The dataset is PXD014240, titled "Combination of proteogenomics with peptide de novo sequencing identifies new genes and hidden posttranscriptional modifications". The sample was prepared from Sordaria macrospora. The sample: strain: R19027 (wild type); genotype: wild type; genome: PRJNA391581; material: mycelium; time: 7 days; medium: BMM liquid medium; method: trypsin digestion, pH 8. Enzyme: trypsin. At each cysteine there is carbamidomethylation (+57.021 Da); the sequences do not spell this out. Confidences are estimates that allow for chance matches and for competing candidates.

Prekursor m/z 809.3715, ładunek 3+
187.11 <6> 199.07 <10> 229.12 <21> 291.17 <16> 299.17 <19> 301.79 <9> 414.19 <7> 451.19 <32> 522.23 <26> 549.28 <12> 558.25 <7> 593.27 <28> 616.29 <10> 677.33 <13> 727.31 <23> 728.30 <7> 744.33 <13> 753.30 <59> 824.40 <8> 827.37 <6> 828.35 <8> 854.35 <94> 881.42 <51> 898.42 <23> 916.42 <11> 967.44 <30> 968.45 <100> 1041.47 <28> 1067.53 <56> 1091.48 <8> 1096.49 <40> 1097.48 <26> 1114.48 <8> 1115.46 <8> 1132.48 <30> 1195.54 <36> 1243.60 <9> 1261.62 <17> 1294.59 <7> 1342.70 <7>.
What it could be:
1) QCLDNLTASEVVELTCAACGSK (prob. 0.99)
Formula: C97H164N28O38S3
Monoisotopic mass: 2425.0923 Da
Precursor error: +0.1 ppm
Share of listed intensity explained: 53%
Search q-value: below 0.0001
Taxon: Sordaria macrospora
Neutral mass: 2425.093 Da
What each peak is:
- y3+, 291.17
- y4+, 451.19
- y5+, 522.23
- y6+, 593.27
- y7+, 753.30
- y8+, 854.35
- y9+, 967.44
- y10+, 1096.49
- y11+, 1195.54
- y12+, 1294.59
- b6+, 744.33
- b8+, 916.42
- b10+, 1132.48
- b6-NH3+, 727.31
- b7-H2O+, 827.37
- b7-NH3+, 828.35
- b10-H2O+, 1114.48
- b10-NH3+, 1115.46
- int. LD, 229.12